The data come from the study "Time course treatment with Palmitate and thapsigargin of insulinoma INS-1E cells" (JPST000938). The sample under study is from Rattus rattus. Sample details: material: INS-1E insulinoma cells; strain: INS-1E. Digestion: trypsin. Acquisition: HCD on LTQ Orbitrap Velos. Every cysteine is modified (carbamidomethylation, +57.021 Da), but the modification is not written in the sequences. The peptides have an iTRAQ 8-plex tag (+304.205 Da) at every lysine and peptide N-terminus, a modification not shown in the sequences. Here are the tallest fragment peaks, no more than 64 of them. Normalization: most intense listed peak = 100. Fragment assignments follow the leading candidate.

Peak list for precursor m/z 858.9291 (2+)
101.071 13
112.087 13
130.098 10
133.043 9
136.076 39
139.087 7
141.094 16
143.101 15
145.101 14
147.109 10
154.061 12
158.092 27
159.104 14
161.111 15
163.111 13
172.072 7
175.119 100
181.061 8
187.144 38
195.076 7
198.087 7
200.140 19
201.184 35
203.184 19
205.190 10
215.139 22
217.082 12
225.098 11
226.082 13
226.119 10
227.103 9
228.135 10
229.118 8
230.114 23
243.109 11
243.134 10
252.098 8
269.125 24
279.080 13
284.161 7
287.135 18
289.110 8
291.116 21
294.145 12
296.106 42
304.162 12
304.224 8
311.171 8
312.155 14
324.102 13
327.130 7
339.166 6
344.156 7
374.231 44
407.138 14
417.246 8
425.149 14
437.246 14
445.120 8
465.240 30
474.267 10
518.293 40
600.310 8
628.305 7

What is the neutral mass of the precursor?
The neutral mass is 1715.844 Da, from (m/z − 1.00728) × 2.

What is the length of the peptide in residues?
Number of residues: 11.

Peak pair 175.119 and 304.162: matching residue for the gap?
The interval measures 129.043 and matches glutamate (E), residue mass 129.043.

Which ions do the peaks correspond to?
175.119  y1
304.162  y2
417.246  y3
518.293  y4
465.240  b1
628.305  b2
158.092  y1-17
287.135  y2-17
437.246  a1
600.310  a2
344.156  TQN internal
101.071  immonium Q
112.087  immonium R-17
133.043  immonium C(cam)
136.076  immonium Y

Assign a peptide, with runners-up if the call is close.
* CYTQNIDTLER, 0.99

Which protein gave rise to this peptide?
NAD-dependent protein deacetylase sirtuin-2 (Sirt2, Q5RJQ4, Rattus norvegicus), residues 127 to 137.